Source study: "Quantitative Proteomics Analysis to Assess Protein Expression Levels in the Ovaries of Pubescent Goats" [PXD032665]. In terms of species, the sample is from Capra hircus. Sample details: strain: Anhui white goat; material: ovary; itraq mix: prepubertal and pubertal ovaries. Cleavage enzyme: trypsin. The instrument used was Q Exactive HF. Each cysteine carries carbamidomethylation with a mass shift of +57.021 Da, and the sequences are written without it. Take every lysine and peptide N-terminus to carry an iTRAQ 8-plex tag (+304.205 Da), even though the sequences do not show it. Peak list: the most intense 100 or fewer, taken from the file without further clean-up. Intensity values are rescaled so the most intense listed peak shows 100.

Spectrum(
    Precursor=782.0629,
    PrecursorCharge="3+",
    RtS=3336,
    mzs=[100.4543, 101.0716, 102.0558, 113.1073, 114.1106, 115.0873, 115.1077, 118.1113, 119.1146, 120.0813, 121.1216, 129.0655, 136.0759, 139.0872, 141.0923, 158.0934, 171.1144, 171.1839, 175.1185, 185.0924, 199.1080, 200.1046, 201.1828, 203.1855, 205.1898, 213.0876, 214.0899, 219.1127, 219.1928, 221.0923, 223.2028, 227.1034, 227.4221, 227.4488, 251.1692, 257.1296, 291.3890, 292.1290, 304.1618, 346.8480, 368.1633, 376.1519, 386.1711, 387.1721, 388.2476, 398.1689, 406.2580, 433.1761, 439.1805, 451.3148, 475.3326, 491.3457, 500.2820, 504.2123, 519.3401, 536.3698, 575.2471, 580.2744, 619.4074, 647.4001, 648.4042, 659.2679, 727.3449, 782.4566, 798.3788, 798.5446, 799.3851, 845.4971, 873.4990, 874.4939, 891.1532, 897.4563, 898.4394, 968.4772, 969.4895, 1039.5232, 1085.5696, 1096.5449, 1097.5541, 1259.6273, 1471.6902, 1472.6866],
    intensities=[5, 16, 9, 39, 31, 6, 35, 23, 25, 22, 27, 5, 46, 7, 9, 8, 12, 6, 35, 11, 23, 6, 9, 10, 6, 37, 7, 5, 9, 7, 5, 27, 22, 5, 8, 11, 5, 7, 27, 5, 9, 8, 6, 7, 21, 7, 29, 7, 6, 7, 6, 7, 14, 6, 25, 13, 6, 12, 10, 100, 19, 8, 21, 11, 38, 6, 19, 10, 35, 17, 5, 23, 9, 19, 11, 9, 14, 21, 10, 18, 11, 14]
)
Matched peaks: 175.12 = y1 +R, 304.16 = y2 +E, 580.27 = y4 +FE, 727.34 = y5 +F, 798.38 = y6 +A, 897.46 = y7 +V, 968.48 = y8 +A, 1039.52 = y9 +A, 1096.54 = y10 +G, 1259.63 = y11 +Y, 1471.69 = y13 +PD, 406.26 = b1 +T, 519.34 = b2 +L, 647.40 = b3 +Q, 873.50 = b5 +PE, 1085.57 = b7 +PD, 158.09 = y1-NH3, 491.35 = a2, 619.41 = a3, 129.07 = int GA, 171.11 = int AV, 185.09 = int PD-CO, 199.11 = int PE-CO, 200.10 = int GAA, 213.09 = int PD, 219.11 = int AF, 221.09 = int YG, 227.10 = int PE, 292.13 = int YGA, 376.15 = int PDY, 439.18 = int PEPD, 504.21 = int PDYGA, 575.25 = int PDYGAA, 659.27 = int PEPDYG, 101.07 = Imm-Q, 102.06 = Imm-E, 136.08 = Imm-Y, 113.11 = reporter, 114.11 = reporter, 115.11 = reporter, 118.11 = reporter, 119.11 = reporter, 121.12 = reporter, 214.09 = int PD isotope, 648.40 = b3 isotope, 799.39 = y6 isotope, 1097.55 = y10 isotope, 1472.69 = y13 isotope
Peptide matches:
#1 TLQPEPDYGAAVAFFEER | very high, 99%
Mass error: -0.9 ppm; Share of listed intensity explained: 75%; Bonds covered: 14 of 17; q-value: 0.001